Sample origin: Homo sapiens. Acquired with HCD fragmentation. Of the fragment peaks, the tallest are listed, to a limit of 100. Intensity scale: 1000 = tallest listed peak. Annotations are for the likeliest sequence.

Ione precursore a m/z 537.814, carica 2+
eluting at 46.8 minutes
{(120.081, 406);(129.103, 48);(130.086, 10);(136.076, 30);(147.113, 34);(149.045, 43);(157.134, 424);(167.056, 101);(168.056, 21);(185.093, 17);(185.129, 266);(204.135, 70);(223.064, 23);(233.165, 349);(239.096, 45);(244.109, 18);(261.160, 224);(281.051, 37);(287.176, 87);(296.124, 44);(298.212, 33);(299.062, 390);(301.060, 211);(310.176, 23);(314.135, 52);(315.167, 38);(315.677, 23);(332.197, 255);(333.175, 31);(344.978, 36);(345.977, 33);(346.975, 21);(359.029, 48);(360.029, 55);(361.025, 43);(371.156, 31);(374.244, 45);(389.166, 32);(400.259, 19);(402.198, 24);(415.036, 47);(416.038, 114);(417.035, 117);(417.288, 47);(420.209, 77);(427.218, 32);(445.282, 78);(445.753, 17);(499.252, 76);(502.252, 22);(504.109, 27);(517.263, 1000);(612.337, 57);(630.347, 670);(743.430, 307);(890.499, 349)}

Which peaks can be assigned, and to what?
m/z 120.081: immonium F
m/z 129.103: y1-H2O
m/z 130.086: y1-NH3
m/z 147.113: y1
m/z 157.134: a2
m/z 185.093: internal-PS
m/z 185.129: b2
m/z 204.135: y2
m/z 233.165: internal-LF-CO
m/z 261.160: internal-LF
m/z 296.124: internal-PSE-H2O
m/z 314.135: internal-PSE
m/z 315.167: y3-H2O
m/z 315.677: y6++
m/z 332.197: b3
m/z 333.175: y3
m/z 371.156: internal-PSEG
m/z 374.244: internal-LFI
m/z 402.198: y4-H2O
m/z 417.288: a4
m/z 420.209: y4
m/z 427.218: internal-LPSE
m/z 445.282: b4
m/z 445.753: y8++
m/z 499.252: y5-H2O
m/z 517.263: y5
m/z 612.337: y6-H2O
m/z 630.347: y6
m/z 743.430: y7
m/z 890.499: y8

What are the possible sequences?
1. ALFILPSEGK | near certain

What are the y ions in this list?
y1, y2, y3, y4, y5, y6, y7 and y8.